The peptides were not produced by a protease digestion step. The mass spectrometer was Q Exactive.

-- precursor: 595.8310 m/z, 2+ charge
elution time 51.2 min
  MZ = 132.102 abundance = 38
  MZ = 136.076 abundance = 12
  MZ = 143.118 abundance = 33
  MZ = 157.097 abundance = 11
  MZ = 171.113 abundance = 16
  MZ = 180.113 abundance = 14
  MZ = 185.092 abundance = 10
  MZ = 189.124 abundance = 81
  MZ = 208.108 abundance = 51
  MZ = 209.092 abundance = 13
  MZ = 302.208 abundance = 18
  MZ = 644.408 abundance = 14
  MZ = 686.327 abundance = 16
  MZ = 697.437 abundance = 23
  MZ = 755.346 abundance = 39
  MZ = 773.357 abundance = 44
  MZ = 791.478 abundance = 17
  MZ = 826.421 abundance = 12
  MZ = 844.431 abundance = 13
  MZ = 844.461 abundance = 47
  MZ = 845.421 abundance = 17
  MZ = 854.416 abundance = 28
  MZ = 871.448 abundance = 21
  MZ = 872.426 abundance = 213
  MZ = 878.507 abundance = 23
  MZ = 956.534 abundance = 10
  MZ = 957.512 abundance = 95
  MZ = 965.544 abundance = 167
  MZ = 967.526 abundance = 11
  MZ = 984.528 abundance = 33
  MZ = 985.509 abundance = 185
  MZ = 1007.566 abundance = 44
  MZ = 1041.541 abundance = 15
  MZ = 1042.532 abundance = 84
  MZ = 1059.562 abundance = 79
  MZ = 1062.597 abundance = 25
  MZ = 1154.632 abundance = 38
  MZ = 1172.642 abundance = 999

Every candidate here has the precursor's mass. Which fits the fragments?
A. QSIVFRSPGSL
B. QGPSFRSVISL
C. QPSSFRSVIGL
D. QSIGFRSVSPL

Candidate C: QPSSFRSVIGL. Match counts for b and y ions: 3 for A, 3 for B, 9 for C and 3 for D.

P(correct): 99%
Ions assigned:
b8-NH3	872.426
b9-NH3	985.509
y9	965.544
b10-NH3	1042.532
y2	189.124
b10	1059.562
b2-H2O	208.108
b7-NH3	773.357
y1	132.102
b9-H2O	984.528
y10	1062.597
y8	878.507
b8-H2O	871.448
y3	302.208
y7	791.478
b6-NH3	686.327
y2-H2O	171.113
b10-H2O	1041.541
y6	644.408
b2-NH3	209.092
PS-CO internal	157.097
PS internal	185.092